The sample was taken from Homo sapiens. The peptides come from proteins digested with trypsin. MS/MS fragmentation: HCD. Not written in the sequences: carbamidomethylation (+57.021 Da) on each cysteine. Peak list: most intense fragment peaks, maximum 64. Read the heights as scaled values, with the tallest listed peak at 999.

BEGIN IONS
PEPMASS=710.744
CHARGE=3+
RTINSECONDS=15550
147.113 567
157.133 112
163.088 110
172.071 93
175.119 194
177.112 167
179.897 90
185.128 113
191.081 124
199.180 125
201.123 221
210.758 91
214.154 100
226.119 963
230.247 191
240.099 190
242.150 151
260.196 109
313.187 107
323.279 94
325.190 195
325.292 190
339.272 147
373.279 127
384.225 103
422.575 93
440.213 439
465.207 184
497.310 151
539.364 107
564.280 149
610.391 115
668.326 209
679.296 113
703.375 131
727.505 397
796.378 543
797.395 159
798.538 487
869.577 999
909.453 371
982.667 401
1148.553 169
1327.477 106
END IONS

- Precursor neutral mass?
  Taking the proton mass 1.00728 off the m/z and then multiplying by 3 gives 2129.210 Da.

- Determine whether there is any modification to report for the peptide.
  Yes, this peptide carries cyclisation to pyroglutamate on the N-terminus.

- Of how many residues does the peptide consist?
  Length: 19 residues.

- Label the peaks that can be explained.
  y1 at 147.113 | y2 at 260.196 | y3 at 373.279 | y6 at 727.505 | y7 at 798.538 | y8 at 869.577 | y9 at 982.667 | b2 at 240.099 | b4 at 465.207 | b5 at 564.280 | b6 at 679.296 | b10 at 1148.553 | int(ALQ) at 313.187 | int(AALQ) at 384.225 | int(PQVD) at 440.213 | int(PQVDLD) at 668.326

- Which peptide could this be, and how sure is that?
  [Gln->pyro-Glu]-QQPQVDLDQLIAALQILLK - 99%

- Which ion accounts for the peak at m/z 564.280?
  m/z 564.280 = b5; the first 5 residues (QQPQV), charge 1+.

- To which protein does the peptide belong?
  Maestro heat-like repeat-containing protein family member 1 (MROH1, Q8NDA8), residues 1602 to 1620.

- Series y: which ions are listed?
  y1, y2, y3, y6, y7, y8 and y9.